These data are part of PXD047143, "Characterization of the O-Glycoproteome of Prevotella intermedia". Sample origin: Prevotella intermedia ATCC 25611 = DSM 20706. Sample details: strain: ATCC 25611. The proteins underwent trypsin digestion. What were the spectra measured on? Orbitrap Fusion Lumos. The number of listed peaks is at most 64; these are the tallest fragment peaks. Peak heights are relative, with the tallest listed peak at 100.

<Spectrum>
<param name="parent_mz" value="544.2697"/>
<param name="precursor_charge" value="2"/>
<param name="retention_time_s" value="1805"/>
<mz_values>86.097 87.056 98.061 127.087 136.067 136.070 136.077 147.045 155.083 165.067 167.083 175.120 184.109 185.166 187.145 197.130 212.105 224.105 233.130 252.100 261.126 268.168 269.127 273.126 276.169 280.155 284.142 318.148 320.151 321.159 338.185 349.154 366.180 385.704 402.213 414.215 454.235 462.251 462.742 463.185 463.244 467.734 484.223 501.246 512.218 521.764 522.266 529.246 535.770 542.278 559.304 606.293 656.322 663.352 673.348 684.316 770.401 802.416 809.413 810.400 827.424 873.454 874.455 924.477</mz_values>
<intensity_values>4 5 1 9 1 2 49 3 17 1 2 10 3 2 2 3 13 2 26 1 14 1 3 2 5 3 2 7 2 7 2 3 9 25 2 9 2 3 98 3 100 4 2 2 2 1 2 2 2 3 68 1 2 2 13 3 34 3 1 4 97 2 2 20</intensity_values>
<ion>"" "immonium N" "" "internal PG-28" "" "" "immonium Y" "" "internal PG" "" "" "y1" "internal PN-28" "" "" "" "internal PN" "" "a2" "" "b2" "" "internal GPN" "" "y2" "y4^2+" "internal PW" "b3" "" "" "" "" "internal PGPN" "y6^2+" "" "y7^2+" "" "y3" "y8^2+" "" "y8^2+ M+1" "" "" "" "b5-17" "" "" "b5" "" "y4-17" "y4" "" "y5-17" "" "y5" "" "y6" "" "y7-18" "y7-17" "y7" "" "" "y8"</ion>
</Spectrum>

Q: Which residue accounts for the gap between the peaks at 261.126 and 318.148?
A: The two peaks differ by 57.022; this matches glycine (G), residue mass 57.021.

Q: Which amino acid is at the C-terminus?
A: R, that is, arginine.

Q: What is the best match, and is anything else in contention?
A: YPGPNPWTR
Conf.: 0.99

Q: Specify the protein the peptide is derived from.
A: Hydrolase (CTM59_11390, A0A2M8M8C3), residues 596 to 604; number of other genes with the same peptide: 12.

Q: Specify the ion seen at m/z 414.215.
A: What appears at m/z 414.215 is y7^2+, namely the last 7 residues (GPNPWTR), charge 2+.